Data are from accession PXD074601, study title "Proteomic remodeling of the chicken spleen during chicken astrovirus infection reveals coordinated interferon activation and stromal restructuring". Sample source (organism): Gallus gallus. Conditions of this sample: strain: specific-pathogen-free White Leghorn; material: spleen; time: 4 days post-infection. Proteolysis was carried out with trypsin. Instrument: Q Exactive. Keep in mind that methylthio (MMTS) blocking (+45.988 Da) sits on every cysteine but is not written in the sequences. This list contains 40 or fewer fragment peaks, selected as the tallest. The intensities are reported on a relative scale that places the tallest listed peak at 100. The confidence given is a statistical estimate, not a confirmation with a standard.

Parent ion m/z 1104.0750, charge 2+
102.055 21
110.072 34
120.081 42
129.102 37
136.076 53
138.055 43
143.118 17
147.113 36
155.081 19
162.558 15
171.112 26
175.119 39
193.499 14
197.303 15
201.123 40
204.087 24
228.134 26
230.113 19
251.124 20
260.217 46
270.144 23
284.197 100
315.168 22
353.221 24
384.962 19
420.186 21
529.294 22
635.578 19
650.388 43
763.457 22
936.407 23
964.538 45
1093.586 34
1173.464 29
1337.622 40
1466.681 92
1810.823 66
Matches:
1. IGLLSSAVEDEESNINYLLK (0.90)
Modifications: none; Molecular formula: C97H159N23O35; Precursor mass error: -0.7 ppm; Backbone bonds with an ion: 8 of 19; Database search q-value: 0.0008; Protein: Angiotensin-converting enzyme (ACE, Q10751); Measured neutral mass: 2206.135 Da
Fragment assignments:
m/z 102.055: E immonium
m/z 129.102: y1-18
m/z 136.076: Y immonium
m/z 143.118: a2
m/z 147.113: y1
m/z 171.112: b2
m/z 284.197: b3
m/z 315.168: internal SNI
m/z 650.388: y5
m/z 763.457: y6
m/z 964.538: y8
m/z 1093.586: y9
m/z 1466.681: y12